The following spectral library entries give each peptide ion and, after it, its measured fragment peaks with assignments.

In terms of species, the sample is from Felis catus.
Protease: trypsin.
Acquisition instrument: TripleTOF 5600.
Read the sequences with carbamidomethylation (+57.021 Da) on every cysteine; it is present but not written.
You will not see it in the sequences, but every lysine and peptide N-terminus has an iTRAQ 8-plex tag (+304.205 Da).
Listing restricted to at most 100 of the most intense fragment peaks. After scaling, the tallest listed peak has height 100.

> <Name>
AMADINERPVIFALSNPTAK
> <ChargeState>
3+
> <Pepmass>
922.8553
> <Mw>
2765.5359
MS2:
110.073 22
129.102 18
136.077 30
138.055 20
139.089 17
141.093 19
143.102 28
143.112 23
145.105 54
145.115 11
147.114 16
149.117 18
157.099 10
161.108 11
163.112 14
169.137 15
175.120 16
188.111 11
188.153 14
199.108 12
201.123 10
201.183 100
203.183 37
204.088 11
205.192 47
219.195 66
221.195 18
223.201 22
229.122 11
252.141 11
304.221 21
305.209 32
348.253 16 a1
369.170 11
375.246 11
376.233 22
376.255 49 b1
383.189 11
418.296 13
429.206 10
433.267 32
451.319 60 y1
468.265 16
485.220 11
502.263 10
507.298 21 b2
522.341 20
543.246 10
578.331 15 b3
580.302 14
661.357 11
671.360 13
674.417 18
693.335 31
693.369 21
720.453 42 y4
730.375 21
732.370 10
757.939 10
772.414 12
789.453 14
790.437 11
816.430 10
831.450 14 b12²⁺
842.468 14
861.407 11
866.968 17 b13²⁺
920.455 22
920.493 12 b6
998.505 12
1012.603 10
1015.531 11 b16-NH3²⁺
1024.047 18 b16²⁺
1024.563 11
1029.465 20
1029.495 47
1029.522 18
1030.543 18
1034.559 11
1049.555 17
1091.572 11
1111.635 10
1187.640 10 y19-NH3²⁺
1205.621 12 b8
1205.644 11
1231.691 12
1232.121 13
1232.176 11
1274.670 14
1303.711 10
1309.712 13
1311.721 18
1355.752 10
1401.753 11 b10
1470.812 10
1514.785 14
1732.980 18
1915.034 13 b15-H2O
2048.052 18
2444.331 21
How sure: 99%

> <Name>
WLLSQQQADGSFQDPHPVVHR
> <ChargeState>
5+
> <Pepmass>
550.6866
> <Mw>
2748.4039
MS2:
101.074 8
105.068 5
110.074 39 imm H
129.066 10
129.105 6
130.066 15
132.080 5
136.077 10
139.088 9
141.095 10
143.101 11
143.111 9
145.105 18
146.094 5
147.111 4
149.117 7
153.110 18
155.082 6
157.098 5
158.094 6 y1-NH3
159.092 42 imm W
161.110 4
162.104 5
163.112 5
166.062 14
166.965 4
169.136 4
170.062 6
171.152 4
175.120 29 y1
181.059 6
187.088 7
197.129 7
198.089 4
199.074 4
199.183 7
201.184 18
203.183 8
205.192 8
207.124 22
212.103 9
216.099 14
219.194 13
221.196 8
223.204 4
225.104 4
227.107 5
227.177 5
229.118 12
235.121 42
237.135 7
239.114 10
240.100 18
242.073 6
244.092 9 internal ADG
252.144 8
257.125 8
295.158 9
304.223 8
305.212 24 whole tag
312.178 11 y2
323.222 12
332.135 4
344.158 6 internal SQQ
351.128 5
362.233 8
374.235 4
391.160 4 internal FQD
394.224 4 y3-NH3
404.278 21
411.245 12 y3
418.296 19
431.243 4 internal PHPV
433.259 7
451.309 10
451.324 5
463.297 20 a1
475.314 4
491.292 57 b1
510.312 6 y4
531.389 5
565.364 4
576.386 6 a2
581.262 5
590.334 9 y5-NH3
590.357 7
604.362 34
604.387 17 b2
607.364 100 y5
608.384 9
671.363 5
684.388 4
717.457 13 b3
744.434 10 y6
824.450 4 y7-NH3
841.432 9
841.471 47 y7
841.503 33
842.453 8
899.488 5
How sure: 99%